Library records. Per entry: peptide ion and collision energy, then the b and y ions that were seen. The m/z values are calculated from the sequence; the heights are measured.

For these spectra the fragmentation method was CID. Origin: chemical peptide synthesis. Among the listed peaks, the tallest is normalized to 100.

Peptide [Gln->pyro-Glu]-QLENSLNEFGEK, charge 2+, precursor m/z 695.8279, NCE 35
225.123 3 b2
276.155 5 y2
333.177 29 y3
354.166 9 b3
362.169 2 y6++
462.227 7 y8++
468.209 21 b4
480.245 45 y4
519.249 14 y9++
555.241 46 b5
583.770 37 y10++
609.288 47 y5
640.312 8 y11++
668.325 63 b6
723.331 100 y6
782.368 13 b7
836.415 35 y7
911.411 44 b8
923.447 36 y8
1037.490 17 y9
1058.479 22 b9
1115.500 5 b10
1244.543 21 b11

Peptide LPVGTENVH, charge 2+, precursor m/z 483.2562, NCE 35
156.077 8 y1
211.144 13 b2
310.213 7 b3
367.234 2 b4
369.188 15 y3
378.188 5 y7++
426.714 100 y8++
468.282 5 b5
498.231 3 y4
597.324 1 b6
599.278 4 y5
656.300 30 y6
755.368 25 y7
810.436 9 b8
852.421 3 y8

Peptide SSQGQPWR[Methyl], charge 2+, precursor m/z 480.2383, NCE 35
175.071 2 b2
189.135 7 y1
303.130 3 b3
360.151 8 b4
375.214 3 y2
393.206 48 y6++
436.722 4 y7++
472.267 100 y3
488.210 12 b5
585.263 1 b6
600.325 10 y4
657.347 39 y5
771.342 7 b7
785.405 6 y6

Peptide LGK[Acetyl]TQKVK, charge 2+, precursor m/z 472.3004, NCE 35
147.113 20 y1
171.113 8 b2
221.637 1 b4++
246.181 29 y2
285.666 7 b5++
302.195 2 y5++
341.218 70 b3
374.276 23 y3
387.248 92 y6++
399.248 9 b7++
415.758 100 y7++
442.266 20 b4
502.335 18 y4
570.325 26 b5
603.382 85 y5
698.420 27 b6
773.488 18 y6
797.488 97 b7
830.509 14 y7

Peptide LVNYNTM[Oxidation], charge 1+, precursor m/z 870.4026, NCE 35
267.101 6 y2
327.203 9 b3
381.144 24 y3
490.266 31 b4
544.207 27 y4
604.309 69 b5
658.250 100 y5
705.357 95 b6
757.319 15 y6

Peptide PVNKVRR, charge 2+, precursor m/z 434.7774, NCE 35
175.119 100 y1
197.128 29 b2
279.695 6 y4++
311.171 19 b3
331.220 29 y2
336.717 65 y5++
347.722 13 b6++
386.251 39 y6++
430.288 16 y3
439.266 10 b4
538.335 23 b5
558.383 19 y4
672.426 19 y5
694.436 97 b6

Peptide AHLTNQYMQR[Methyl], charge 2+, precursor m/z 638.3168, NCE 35
189.135 2 y1
209.103 35 b2
317.193 6 y2
322.187 32 b3
423.235 10 b4
448.234 10 y3
534.269 4 y8++
537.278 7 b5
602.798 27 y9++
611.297 18 y4
665.337 7 b6
739.356 12 y5
828.400 8 b7
853.398 31 y6
954.446 87 y7
959.440 6 b8
1067.530 100 y8
1087.499 7 b9

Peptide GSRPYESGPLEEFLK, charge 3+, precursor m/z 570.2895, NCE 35
260.197 1 y2
301.162 2 b3
345.664 8 b6++
389.180 10 b7++
407.265 4 y3
417.691 43 b8++
438.247 100 y7++
466.758 31 y8++
510.274 27 y9++
522.759 25 b10++
536.308 12 y4
561.278 7 b5
587.280 11 b11++
651.802 4 b12++
665.350 23 y5
690.321 18 b6
704.853 4 y12++
725.336 9 b13++
777.353 15 b7
778.435 13 y6
781.878 29 b14++
782.904 3 y13++
834.374 36 b8
875.487 36 y7
932.509 7 y8
1019.541 5 y9

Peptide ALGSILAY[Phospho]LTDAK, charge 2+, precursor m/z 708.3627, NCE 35
218.150 3 y2
242.150 1 b3
329.182 6 b4
333.177 10 y3
395.673 6 y6++
434.225 9 y4
442.266 14 b5
487.733 3 y8++
544.275 1 y9++
547.309 12 y5
555.350 11 b6
587.791 2 y10++
616.302 7 y11++
626.387 10 b7
672.844 3 y12++
790.338 40 y6
861.375 72 y7
869.417 6 b8
974.459 100 y8
982.501 7 b9
1083.549 10 b10
1087.543 13 y9
1174.576 4 y10
1198.576 7 b11
1231.597 11 y11
1269.613 4 b12

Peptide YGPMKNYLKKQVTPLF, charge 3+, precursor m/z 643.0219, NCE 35
221.092 2 b2
279.170 2 y2
376.223 13 y3
427.697 1 b7++
449.185 2 b4
477.271 7 y4
484.239 2 b8++
537.340 2 y9++
548.286 3 b9++
576.339 5 y5
577.280 2 b5
612.334 2 b10++
676.363 4 b11++
691.323 2 b6
704.398 1 y6
725.897 19 b12++
739.940 3 y12++
776.421 100 b13++
805.460 2 y13++
824.948 4 b14++
832.493 6 y7
854.387 17 b7
881.490 76 b15++
882.497 30 y15++
960.588 2 y8
967.471 6 b8
1095.566 2 b9